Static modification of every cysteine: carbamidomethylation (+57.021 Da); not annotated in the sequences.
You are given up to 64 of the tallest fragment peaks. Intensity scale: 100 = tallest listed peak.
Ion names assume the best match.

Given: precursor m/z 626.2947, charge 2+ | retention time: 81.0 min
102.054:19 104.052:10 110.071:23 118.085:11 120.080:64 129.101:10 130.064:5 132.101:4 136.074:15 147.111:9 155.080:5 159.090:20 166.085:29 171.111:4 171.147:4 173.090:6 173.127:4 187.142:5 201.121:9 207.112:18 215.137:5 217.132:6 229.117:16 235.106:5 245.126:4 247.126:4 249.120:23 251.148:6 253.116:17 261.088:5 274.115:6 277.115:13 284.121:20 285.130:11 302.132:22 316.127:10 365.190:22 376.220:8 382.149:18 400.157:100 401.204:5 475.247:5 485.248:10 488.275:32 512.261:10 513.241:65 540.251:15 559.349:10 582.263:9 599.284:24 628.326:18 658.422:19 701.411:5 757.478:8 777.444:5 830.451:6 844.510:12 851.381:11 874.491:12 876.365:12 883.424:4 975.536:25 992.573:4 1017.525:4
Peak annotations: 166.085 [y1]; 253.116 [y2]; 851.381 [y7]; 173.090 [b2]; 302.132 [b3]; 401.204 [b4]; 235.106 [y2-H2O]; 155.080 [b2-H2O]; 284.121 [b3-H2O]; 102.054 [imm. E]; 120.080 [imm. F]; 159.090 [imm. W]
Top candidate: ATEVPVSWESF
Match confidence: 99%
Modifications: none
Formula: C58H82N12O19
Precursor mass error: -5.6 ppm
Share of listed intensity explained: 24%
Bonds covered: 5 of 10
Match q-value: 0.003
Observed mass: 1250.575 Da
Peptide ends: one end was not made by the enzyme

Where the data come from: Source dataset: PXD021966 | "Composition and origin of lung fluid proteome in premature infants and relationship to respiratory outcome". Source organism: Homo sapiens. Recorded for this sample: material: tracheal aspirate; clinical group: intubated premature infant with lung injury. Cleavage enzyme: trypsin. Data were collected with HCD fragmentation on Q Exactive.